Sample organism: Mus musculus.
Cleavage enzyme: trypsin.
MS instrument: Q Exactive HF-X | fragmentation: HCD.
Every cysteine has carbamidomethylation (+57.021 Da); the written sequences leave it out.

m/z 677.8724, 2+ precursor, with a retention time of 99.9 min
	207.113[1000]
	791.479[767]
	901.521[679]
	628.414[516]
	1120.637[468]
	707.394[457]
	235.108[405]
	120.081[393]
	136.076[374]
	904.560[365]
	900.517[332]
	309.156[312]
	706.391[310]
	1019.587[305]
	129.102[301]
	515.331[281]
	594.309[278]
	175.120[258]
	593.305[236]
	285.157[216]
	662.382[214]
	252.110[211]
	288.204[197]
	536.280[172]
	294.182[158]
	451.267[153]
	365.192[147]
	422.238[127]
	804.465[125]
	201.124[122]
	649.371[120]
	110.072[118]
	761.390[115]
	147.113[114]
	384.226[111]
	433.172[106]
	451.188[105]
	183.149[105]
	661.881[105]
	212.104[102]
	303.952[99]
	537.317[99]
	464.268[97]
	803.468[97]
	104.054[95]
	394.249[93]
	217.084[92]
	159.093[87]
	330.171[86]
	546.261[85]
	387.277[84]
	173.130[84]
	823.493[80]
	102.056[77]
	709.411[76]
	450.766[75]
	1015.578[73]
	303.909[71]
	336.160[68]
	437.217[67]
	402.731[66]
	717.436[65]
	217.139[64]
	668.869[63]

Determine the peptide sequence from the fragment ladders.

Taking the precursor at m/z 677.8724 with its charge of 2+, we get a neutral mass of 1353.730 Da.

y series, reading in from the C-terminus, initial value water plus a proton (19.018):
y1 175.120: +156.102 = R
y2 288.204: +113.084 = L/I
y3 387.277: +99.073 = V
y4 515.331: +128.054 = Q
y5 628.414: +113.083 = L/I
y6 791.479: +163.065 = Y
y7 904.560: +113.081 = L/I
y8 1019.587: +115.027 = D
y9 1120.637: +101.050 = T
From: last y ion; to: whole peptide (MH+); difference: 234.10 = a mass that would fit A + Y, or F + S, or H + P

b series, N-terminal end first, starting from the mass of a proton (1.007):
b2 235.108: +234.101 = a mass that would fit A + Y, or F + S, or H + P
b3 336.160: +101.052 = T
b4 451.188: +115.028 = D

What the steps support is <gap 234.101>TDLYLQVLR; they leave the rest open. Mass does not tell L from I, so L stands for either.

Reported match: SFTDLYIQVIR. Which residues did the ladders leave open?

234.101 Da is SF, whose residues add up to 234.100.
The whole peptide comes to 1353.729 Da, against 1353.730 measured.

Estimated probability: 99%
Assigned peaks: 175.12 is y1, 288.20 is y2, 387.28 is y3, 515.33 is y4, 628.41 is y5, 791.48 is y6, 904.56 is y7, 1019.59 is y8, 1120.64 is y9, 235.11 is b2, 336.16 is b3, 451.19 is b4, 433.17 is b4-H2O, 546.26 is b5-H2O, 207.11 is a2, 668.87 is parent-H2O++, 217.08 is int. TD, 120.08 is immonium F, 136.08 is immonium Y
Likely co-fragmented peptide: NHLVEIPPNLPSSLVELR (3+), giving 252.11 is b2, 365.19 is b3, 593.31 is b5, 706.39 is b6, 803.47 is y7, 900.52 is y8